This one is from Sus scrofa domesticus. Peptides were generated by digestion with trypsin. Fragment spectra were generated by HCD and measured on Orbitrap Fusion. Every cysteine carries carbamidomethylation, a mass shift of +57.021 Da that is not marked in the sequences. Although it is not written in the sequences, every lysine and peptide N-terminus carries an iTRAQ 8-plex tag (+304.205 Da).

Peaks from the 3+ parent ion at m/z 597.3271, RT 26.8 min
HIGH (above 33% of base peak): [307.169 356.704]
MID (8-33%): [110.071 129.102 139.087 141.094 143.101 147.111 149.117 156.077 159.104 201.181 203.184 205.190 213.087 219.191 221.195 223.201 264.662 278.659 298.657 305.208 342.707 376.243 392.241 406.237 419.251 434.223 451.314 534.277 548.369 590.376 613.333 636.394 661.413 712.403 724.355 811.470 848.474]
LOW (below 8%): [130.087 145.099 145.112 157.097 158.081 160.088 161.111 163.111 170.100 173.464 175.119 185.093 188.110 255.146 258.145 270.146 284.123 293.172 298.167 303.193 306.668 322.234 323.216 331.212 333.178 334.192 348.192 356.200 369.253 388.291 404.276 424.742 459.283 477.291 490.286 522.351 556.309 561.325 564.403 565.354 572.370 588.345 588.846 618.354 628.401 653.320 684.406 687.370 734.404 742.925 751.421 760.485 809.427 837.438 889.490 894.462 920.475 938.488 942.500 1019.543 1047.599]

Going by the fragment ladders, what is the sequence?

Precursor m/z 597.3271 at 3+ works out to 1788.959 Da neutral mass.

y ions read from the C-terminal end; the starting point is water plus a proton (19.018):
y1 451.314: +432.296 = K(+304.21)
y2 565.354: +114.040 = N
y3 636.394: +71.040 = A
y4 751.421: +115.027 = D
y5 848.474: +97.053 = P
Interval from the last y ion to the full peptide (MH+): 941.49 = an unassigned stretch

Stepping through the b ions from the N-terminus, beginning from a proton (1.007):
b1 419.251: +418.244 = N with the terminal +304.21
b2 556.309: +137.058 = H
b3 613.333: +57.024 = G
b4 712.403: +99.070 = V
b5 811.470: +99.067 = V
b6 942.500: +131.030 = M

The peptide matched here is NHGVVMPDANK; its mass is calculated as 1788.977 Da.

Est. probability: 0.99
Fragment ions:
m/z 307.169: b3(2+)
m/z 356.704: b4(2+)
m/z 419.251: b1
m/z 278.659: b2(2+)
m/z 451.314: y1
m/z 110.071: Imm-H
m/z 305.208: cleaved tag
m/z 848.474: y5
m/z 406.237: b5(2+)
m/z 712.403: b4
m/z 613.333: b3
m/z 636.394: y3
m/z 811.470: b5
m/z 298.657: b3-NH3(2+)
m/z 751.421: y4
m/z 565.354: y2
m/z 684.406: a4
m/z 556.309: b2
m/z 284.123: int. PDA
m/z 424.742: y5(2+)
m/z 348.192: b4-NH3(2+)
m/z 298.167: b3-H2O(2+)
m/z 270.146: b2-NH3(2+)
m/z 942.500: b6
m/z 734.404: y4-NH3